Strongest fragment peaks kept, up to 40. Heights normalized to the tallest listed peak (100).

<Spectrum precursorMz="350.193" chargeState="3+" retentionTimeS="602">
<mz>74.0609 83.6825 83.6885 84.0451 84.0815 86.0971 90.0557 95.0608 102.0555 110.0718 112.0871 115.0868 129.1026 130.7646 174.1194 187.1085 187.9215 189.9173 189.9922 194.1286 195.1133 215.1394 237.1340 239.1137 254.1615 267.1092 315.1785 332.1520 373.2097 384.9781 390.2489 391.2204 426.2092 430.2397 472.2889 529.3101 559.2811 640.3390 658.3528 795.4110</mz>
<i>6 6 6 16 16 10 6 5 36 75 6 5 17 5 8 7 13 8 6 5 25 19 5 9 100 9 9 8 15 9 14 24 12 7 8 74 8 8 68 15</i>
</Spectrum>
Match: RPHEGTRPV
Reliability: 99%
Formula: C44H73N17O13
Theoretical neutral mass: 1047.5574 Da
Intensity explained: 72%
Cleavages seen: 5 of 8
Neutral mass: 1047.557 Da
Residues whose order the peaks leave open: R1-P2, T6-R7, P8-V9
Assigned peaks:
- immonium T, 74.0609
- immonium E-H2O, 84.0451
- immonium E, 102.0555
- immonium H, 110.0718
- immonium R-NH3, 112.0871
- b3-H2O++, 187.1085
- y2, 215.1394
- b2-NH3, 237.1340
- int HE-CO, 239.1137
- b2, 254.1615
- int HE, 267.1092
- int GTR, 315.1785
- b3-H2O, 373.2097
- b3, 391.2204
- y4, 472.2889
- y5, 529.3101
- y6-H2O, 640.3390
- y6, 658.3528
- y7, 795.4110

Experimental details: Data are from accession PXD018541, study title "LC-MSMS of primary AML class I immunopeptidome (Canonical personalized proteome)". Sample: Homo sapiens. Recorded for this sample: material: leukemic blasts; clinical group: acute myeloid leukemia; extract: MHC class I peptides. The workflow contained no protease digestion step. The experiment used Q Exactive HF as its mass spectrometer.